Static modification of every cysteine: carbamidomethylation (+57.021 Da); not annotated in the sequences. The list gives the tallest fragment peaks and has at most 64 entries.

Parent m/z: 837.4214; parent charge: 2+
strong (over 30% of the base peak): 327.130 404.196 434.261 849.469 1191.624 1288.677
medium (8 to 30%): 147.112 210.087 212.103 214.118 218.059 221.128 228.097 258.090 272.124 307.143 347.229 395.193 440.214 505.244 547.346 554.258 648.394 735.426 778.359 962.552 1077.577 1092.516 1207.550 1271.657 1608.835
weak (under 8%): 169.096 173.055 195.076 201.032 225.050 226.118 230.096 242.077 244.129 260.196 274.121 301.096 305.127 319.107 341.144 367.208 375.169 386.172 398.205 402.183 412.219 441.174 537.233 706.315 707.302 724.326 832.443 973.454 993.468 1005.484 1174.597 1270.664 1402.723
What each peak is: y1 (147.112), b2 (173.055), int. NP (212.103), int. VN (214.118), a3 (244.129), y2 (260.196), b3 (272.124), int. PND (327.130), y3 (347.229), y4 (434.261), int. PNDI (440.214), int. NPND (441.174), y5 (547.346), int. PNDIN (554.258), y6 (648.394), y7 (735.426), y8-NH3 (832.443), y8 (849.469), y9 (962.552), y10 (1077.577), y11-NH3 (1174.597), y11 (1191.624), y12-H2O (1270.664), y12-NH3 (1271.657), y12 (1288.677), y13 (1402.723)
Ranked matches:
1. GDVNPNDINSTISSIK (99%)
Chemical formula: C69H116N20O28; Calculated monoisotopic mass: 1672.8268 Da; Precursor mass error: +0.9 ppm; Intensity explained: 59%; Bonds covered: 14 of 15; Order taken from the database: G1-D2
Looks chimeric with: GCTFDSGGICLTPCK [z=2] - b2 (218.059), y2 (307.143), b3 (319.107), y3 (404.196), y4 (505.244), y6 (778.359), y9 (1005.484), y10 (1092.516), y11 (1207.550)

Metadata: Recorded for this sample: organism: Cuerna striata; material: spermatostyles (pooled from several males); extract: SDS-PAGE gel slice, in-gel tryptic digest; fraction: gel slice 3. Digestion protease: trypsin. The measurements were made on Orbitrap Fusion Lumos.